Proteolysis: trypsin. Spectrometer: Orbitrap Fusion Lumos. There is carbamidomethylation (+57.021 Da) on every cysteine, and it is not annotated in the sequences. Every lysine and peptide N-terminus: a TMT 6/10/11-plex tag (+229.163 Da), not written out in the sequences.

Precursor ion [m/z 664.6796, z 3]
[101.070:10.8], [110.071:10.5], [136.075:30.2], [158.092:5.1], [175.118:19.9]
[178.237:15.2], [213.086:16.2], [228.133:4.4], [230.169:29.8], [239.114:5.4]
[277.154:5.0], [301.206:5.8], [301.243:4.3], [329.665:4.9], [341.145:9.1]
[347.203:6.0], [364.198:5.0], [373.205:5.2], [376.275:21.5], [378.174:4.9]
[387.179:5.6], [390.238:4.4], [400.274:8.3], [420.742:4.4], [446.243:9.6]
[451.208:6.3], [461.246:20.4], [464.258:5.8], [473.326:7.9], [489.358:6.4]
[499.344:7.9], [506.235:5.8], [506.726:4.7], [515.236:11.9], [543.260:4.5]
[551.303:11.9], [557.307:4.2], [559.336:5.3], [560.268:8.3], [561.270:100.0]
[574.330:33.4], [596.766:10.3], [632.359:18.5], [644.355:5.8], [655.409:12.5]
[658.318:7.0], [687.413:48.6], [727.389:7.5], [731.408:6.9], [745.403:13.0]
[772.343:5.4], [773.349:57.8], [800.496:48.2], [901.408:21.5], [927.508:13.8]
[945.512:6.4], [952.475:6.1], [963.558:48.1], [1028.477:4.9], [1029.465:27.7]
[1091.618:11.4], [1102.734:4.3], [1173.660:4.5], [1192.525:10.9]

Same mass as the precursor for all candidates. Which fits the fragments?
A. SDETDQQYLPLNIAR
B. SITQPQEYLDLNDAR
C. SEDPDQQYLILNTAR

C fits best.

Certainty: confident
Fragment annotation: y1+ 175.118, y3+ 347.203, y4+ 461.246, y5+ 574.330, y6+ 687.413, y7+ 800.496, y8+ 963.558, y9+ 1091.618, b2+ 446.243, b3+ 561.270, b4+ 658.318, b5+ 773.349, b6+ 901.408, b7+ 1029.465, b8+ 1192.525, y1-NH3+ 158.092, y5-NH3+ 557.307, b3-H2O+ 543.260, DP internal 213.086, LN internal 228.133, YL internal 277.154, PDQ internal 341.145, YLI internal 390.238, Q immonium 101.070, Y immonium 136.075, tag ion 230.169